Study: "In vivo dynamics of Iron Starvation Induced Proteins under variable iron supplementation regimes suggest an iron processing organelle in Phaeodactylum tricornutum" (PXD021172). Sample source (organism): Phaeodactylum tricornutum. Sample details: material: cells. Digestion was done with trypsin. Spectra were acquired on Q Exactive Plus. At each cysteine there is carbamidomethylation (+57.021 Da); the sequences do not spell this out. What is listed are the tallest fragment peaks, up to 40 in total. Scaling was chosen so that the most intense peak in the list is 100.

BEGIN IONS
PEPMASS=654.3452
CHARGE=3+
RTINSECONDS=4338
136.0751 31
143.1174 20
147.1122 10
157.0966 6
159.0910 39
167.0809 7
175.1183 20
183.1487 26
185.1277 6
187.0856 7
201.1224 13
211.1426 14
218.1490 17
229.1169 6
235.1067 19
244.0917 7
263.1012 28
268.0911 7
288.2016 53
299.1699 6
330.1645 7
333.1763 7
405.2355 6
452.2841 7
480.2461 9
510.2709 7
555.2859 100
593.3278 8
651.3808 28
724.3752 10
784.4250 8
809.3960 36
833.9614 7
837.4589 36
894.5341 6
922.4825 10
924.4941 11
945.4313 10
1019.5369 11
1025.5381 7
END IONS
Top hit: not identified
Measured neutral mass: 1960.014 Da